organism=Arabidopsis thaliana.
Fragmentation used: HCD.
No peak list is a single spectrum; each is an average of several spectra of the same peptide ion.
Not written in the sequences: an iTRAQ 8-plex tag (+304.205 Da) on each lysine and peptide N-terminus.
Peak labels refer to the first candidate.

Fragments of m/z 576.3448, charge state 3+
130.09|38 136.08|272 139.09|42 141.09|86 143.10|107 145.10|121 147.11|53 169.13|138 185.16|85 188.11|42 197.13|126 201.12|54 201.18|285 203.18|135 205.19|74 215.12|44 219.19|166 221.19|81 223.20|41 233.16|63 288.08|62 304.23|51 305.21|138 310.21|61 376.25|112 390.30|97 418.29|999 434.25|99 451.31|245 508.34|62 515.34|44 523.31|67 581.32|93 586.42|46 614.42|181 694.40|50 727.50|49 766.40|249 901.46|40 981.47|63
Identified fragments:
| m/z | ion |
|---|---|
| 451.31 | y1 |
| 901.46 | y5 |
| 418.29 | b1 |
| 515.34 | b2 |
| 727.50 | b4 |
| 390.30 | a1 |
| 586.42 | a3 |
| 169.13 | int PV-CO |
| 197.13 | int PV |
| 288.08 | int DGD |
| 310.21 | int PVL |
| 581.32 | int PVLVDG |
| 136.08 | immonium Y |
| 305.21 | intact tag |
What it could be:
  IPVLVDGDYK (confidence 99%)
Modifications: only the fixed ones
Backbone bonds with an ion: 5 of 9